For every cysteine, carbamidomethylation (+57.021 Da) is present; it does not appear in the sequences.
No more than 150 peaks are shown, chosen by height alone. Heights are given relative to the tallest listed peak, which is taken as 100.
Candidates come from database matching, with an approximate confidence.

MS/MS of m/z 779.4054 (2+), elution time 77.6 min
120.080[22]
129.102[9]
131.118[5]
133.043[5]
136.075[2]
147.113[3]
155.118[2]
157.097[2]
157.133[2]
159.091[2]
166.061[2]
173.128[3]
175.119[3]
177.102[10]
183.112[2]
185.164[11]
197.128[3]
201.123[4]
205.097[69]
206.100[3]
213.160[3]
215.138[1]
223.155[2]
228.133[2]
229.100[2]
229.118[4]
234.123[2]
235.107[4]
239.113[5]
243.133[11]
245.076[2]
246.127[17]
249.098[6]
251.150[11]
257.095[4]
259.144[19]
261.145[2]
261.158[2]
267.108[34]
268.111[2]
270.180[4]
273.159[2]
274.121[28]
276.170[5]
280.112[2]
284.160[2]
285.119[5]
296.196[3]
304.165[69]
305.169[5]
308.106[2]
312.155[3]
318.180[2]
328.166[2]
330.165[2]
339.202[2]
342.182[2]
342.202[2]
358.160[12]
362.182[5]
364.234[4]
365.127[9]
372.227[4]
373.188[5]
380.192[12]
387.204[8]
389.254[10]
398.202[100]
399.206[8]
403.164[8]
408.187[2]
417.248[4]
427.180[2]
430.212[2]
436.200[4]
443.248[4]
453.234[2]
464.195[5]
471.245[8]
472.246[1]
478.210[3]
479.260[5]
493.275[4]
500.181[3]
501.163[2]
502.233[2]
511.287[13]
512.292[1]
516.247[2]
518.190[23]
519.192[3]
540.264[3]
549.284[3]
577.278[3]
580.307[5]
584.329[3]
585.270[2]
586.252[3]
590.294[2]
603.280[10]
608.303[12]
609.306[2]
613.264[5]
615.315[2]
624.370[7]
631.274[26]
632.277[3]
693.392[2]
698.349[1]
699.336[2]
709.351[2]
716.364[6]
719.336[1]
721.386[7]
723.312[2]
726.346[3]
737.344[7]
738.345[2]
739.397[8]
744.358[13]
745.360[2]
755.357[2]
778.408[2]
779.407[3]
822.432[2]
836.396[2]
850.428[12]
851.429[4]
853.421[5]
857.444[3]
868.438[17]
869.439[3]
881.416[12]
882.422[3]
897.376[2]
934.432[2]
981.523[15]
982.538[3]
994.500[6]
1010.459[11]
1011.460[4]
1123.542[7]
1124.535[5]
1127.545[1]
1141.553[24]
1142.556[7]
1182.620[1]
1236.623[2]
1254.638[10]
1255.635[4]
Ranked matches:
1. FGVICLEDLIHEI | 99%
Molecular formula: C71H112N16O21S
Theoretical neutral mass: 1556.7909 Da
Species: Homo sapiens
Annotation: 120.080 imm F, 129.102 int(GV-CO), 133.043 imm C(cam), 157.097 int(GV), 177.102 a2, 185.164 int(VI-CO), 201.123 int(DL-CO), 205.097 b2, 206.100 b2 isotope, 213.160 int(VI), 223.155 int(IH-CO), 229.118 int(DL), 239.113 int(HE-CO), 243.133 y2-H2O, 245.076 int(ED), 246.127 int(IC-CO), 249.098 int(HE-H2O), 251.150 int(IH), 261.145 y2, 267.108 int(HE), 268.111 int(HE) isotope, 270.180 int(GVI), 274.121 int(IC), 276.170 a3, 304.165 b3, 305.169 b3 isotope, 342.202 int(DLI), 358.160 int(LED), 364.234 int(LIH), 373.188 int(VIC), 380.192 y3-H2O, 387.204 int(ICL), 389.254 a4, 398.202 y3, 399.206 y3 isotope, 403.164 int(CLE), 417.248 b4, 430.212 int(GVIC), 471.245 int(LEDL), 472.246 int(LEDL) isotope, 479.260 int(DLIH), 493.275 y4-H2O, 511.287 y4, 512.292 y4 isotope, 516.247 int(ICLE), 518.190 int(CLED), 519.192 int(CLED) isotope, 549.284 a5, 577.278 b5, 624.370 y5, 721.386 y6-H2O, 739.397 y6, 850.428 y7-H2O, 851.429 y7-H2O isotope, 868.438 y7, 869.439 y7 isotope, 934.432 b8, 981.523 y8, 1123.542 y9-H2O, 1141.553 y9, 1142.556 y9 isotope, 1236.623 y10-H2O, 1254.638 y10, 1255.635 y10 isotope

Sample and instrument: This one is from Homo sapiens. Conditions of this sample: clinical group: histologically normal; time: fetal; material: testis; extract: basic reversed-phase peptide fractionation; method: basic reversed-phase fractionation, LTQ Orbitrap Elite; fraction: 21. Note that fragmentation was by HCD.